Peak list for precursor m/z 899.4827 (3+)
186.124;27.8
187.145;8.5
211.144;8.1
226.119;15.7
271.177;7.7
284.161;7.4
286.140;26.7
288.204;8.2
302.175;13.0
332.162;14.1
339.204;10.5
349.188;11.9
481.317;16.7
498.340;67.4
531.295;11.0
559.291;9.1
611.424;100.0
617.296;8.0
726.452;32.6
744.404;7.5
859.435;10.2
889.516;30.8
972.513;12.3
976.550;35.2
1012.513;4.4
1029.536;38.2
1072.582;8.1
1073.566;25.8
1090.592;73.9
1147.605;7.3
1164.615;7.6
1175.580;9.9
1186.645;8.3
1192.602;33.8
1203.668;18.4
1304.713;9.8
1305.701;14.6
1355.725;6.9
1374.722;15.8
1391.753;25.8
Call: ADVYK[Carbamidomethyl]PQLGYISTLNSYDLPILR
Match confidence: low
Close rivals: [Carbamidomethyl]-ADVYKPQLGYISTLNSYDLPILR (very low)
What each peak is, assuming the first: 288.204 y2, 498.340 y4, 611.424 y5, 726.452 y6, 889.516 y7, 976.550 y8, 1090.592 y9, 1203.668 y10, 1304.713 y11, 1391.753 y12, 286.140 b3, 859.435 b7, 972.513 b8, 1029.536 b9, 1192.602 b10, 271.177 y2-NH3, 481.317 y4-NH3, 1072.582 y9-H2O, 1073.566 y9-NH3, 1186.645 y10-NH3, 744.404 y13-NH3++, 617.296 b5-NH3, 1012.513 b9-NH3, 1175.580 b10-NH3, 211.144 int LP, 226.119 int PQ, 339.204 int PQL, 349.188 int YK[Carbamidomethyl], 559.291 int PQLGY

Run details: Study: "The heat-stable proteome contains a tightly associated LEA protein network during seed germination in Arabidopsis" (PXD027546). organism=Arabidopsis thaliana. Conditions of this sample: strain: Col-0; genotype: wild type; extract: heat-stable protein fraction. Enzyme used for proteolysis: trypsin. The mass spectrometer used was Q Exactive HF, with HCD as the fragmentation method.